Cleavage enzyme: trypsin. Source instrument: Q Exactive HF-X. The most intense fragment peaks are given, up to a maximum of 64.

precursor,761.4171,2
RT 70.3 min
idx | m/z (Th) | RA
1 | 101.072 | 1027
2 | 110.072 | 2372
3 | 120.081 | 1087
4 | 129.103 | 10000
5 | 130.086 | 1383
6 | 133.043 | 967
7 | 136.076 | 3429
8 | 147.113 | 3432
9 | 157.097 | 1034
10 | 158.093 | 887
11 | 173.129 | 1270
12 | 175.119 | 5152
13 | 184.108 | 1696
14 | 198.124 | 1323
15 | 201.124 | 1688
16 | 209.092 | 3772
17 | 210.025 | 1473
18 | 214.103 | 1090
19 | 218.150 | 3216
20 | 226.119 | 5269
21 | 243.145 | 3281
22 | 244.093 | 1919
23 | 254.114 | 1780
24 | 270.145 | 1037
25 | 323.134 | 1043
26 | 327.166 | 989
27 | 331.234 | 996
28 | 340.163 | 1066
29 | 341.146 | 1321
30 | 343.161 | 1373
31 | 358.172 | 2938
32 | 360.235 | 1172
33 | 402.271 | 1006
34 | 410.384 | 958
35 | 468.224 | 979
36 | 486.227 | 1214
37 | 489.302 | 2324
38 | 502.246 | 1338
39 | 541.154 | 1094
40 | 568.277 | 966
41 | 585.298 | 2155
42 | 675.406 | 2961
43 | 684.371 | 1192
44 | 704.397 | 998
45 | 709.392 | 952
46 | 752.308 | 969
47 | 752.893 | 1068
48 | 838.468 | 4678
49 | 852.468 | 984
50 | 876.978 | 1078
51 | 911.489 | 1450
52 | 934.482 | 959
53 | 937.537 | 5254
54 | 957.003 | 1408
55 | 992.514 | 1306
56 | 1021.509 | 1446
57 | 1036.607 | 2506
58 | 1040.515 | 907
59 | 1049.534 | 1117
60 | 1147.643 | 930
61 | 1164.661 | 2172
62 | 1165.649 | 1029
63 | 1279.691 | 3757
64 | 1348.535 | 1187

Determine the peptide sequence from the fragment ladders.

A precursor at m/z 761.4171 with charge 2+ means a neutral mass of 1520.820 Da.

y ladder (C-terminus first), start = water + proton (19.018):
y1 147.113: +128.095 = K
y2 218.150: +71.037 = A
y3 331.234: +113.084 = L/I
y4 402.271: +71.037 = A
y5 489.302: +87.031 = S
y7 675.406: +186.104 = a gap, perhaps S + V
y8 838.468: +163.062 = Y
y9 937.537: +99.069 = V
y10 1036.607: +99.070 = V
y11 1164.661: +128.054 = Q
y12 1279.691: +115.030 = D
Step from the last y ion to MH+: 242.14 = a gap, perhaps E + L/I, or K + N

b series (read from the N-terminus; start 1.007, a proton):
b2 243.145: +242.138 = a gap, perhaps E + L/I, or K + N
b3 358.172: +115.027 = D
b4 486.227: +128.055 = Q
b5 585.298: +99.071 = V
b6 684.371: +99.073 = V

Partial sequence: [242.138]DQVVY[186.104]SALAK. L = Leu or Ile.

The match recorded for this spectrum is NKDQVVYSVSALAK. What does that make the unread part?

NK weighs 242.138, for the gap of 242.138.
SV weighs 186.100, for the gap of 186.104.
The peptide's calculated mass is 1520.820 Da.

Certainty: 99%
What each peak is: 101.07 immonium Q; 129.10 y1-18; 130.09 y1-17; 136.08 immonium Y; 147.11 y1; 201.12 y2-17; 218.15 y2; 226.12 b2-17; 243.15 b2; 244.09 internal DQ; 331.23 y3; 340.16 b3-18; 341.15 b3-17; 343.16 internal DQV; 358.17 b3; 402.27 y4; 468.22 b4-18; 486.23 b4; 489.30 y5; 568.28 b5-17; 585.30 b5; 675.41 y7; 684.37 b6; 704.40 y13^2+; 838.47 y8; 937.54 y9; 1036.61 y10; 1147.64 y11-17; 1164.66 y11; 1279.69 y12